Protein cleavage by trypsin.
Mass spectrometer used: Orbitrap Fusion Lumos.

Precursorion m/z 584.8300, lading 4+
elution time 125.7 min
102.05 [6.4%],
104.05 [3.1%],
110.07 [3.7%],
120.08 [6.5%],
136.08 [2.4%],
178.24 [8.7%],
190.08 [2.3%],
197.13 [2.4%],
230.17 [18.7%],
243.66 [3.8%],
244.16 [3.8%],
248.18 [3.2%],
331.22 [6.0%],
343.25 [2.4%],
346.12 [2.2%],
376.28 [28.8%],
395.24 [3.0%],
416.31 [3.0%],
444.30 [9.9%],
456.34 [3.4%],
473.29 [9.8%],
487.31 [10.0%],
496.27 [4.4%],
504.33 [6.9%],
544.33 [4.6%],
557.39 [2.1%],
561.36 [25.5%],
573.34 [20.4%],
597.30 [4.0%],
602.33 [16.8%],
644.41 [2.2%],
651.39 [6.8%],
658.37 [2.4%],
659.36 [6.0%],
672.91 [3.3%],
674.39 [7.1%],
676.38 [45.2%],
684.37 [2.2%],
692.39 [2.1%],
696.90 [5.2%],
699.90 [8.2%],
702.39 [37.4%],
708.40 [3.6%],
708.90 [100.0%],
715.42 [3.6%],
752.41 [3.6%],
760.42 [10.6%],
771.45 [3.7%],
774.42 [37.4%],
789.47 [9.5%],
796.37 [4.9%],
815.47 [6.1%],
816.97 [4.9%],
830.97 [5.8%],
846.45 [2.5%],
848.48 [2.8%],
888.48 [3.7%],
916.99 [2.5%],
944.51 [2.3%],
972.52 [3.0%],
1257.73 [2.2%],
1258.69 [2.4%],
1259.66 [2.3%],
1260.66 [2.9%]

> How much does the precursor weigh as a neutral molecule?
A neutral mass of 2335.291 Da follows from (m/z − 1.00728) × 4.

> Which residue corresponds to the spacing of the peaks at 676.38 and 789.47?
Observed difference: 113.09. Matching residue: leucine or isoleucine (L/I). Residue mass: 113.08.

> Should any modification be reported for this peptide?
Yes, it carries a TMT 6/10/11-plex tag on the N-terminus, a TMT 6/10/11-plex tag on K7, deamidation on N11 and a TMT 6/10/11-plex tag on K14.

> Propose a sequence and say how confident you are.
[TMT6plex]-TIEELEK[TMT6plex]DMLN[Deamidated]GQK[TMT6plex] 0.99

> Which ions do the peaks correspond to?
{"376.28": "y1", "504.33": "y2", "561.36": "y3", "676.38": "y4", "789.47": "y5", "395.24": "y5²⁺", "696.90": "y8²⁺", "331.22": "b1", "444.30": "b2", "573.34": "b3", "702.39": "b4", "815.47": "b5", "944.51": "b6", "651.39": "b7²⁺", "708.90": "b8²⁺", "774.42": "b9²⁺", "830.97": "b10²⁺", "888.48": "b11²⁺", "916.99": "b12²⁺", "487.31": "y2-NH3", "244.16": "y2-NH3²⁺", "544.33": "y3-NH3", "658.37": "y4-H2O", "659.36": "y4-NH3", "752.41": "y9-H2O²⁺", "684.37": "b4-H2O", "699.90": "b8-H2O²⁺", "416.31": "a2", "674.39": "a4", "473.29": "int(K[TMT6plex]D)", "602.33": "int(EK[TMT6plex]D)", "715.42": "int(LEK[TMT6plex]D)", "102.05": "imm E", "104.05": "imm M", "230.17": "intact tag"}

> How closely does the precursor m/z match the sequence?
We calculate m/z 584.8301, so the error is -0.2 ppm.

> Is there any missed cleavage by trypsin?
Yes: after K7 (1 in all).

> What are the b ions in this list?
b1, b2, b3, b4, b5, b6, b7, b8, b9, b10, b11 and b12.